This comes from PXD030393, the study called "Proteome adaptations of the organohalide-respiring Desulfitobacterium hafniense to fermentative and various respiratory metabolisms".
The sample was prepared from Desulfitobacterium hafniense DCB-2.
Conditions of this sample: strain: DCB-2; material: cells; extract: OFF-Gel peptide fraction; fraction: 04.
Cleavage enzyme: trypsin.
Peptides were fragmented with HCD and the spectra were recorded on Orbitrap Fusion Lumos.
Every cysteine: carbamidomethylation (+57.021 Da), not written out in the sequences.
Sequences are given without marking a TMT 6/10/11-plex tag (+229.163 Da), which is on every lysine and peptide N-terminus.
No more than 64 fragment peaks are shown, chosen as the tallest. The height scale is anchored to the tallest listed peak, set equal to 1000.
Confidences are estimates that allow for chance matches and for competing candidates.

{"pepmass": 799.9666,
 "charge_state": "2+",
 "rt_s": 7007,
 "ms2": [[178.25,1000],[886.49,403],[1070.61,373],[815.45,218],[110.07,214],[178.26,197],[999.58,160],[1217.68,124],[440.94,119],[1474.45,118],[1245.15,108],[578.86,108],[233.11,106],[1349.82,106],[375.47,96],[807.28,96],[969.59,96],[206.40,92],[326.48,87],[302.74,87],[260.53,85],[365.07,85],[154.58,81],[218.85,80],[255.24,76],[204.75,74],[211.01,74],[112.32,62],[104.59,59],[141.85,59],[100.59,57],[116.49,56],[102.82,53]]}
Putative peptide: LGEGTGAAIAFHLL (75%); alternatively something else (25%)
Precursor neutral mass: 1597.919 Da
Peak assignments: 110.07 is H immonium, 815.45 is b7, 886.49 is b8, 999.58 is b9, 1070.61 is b10, 1217.68 is b11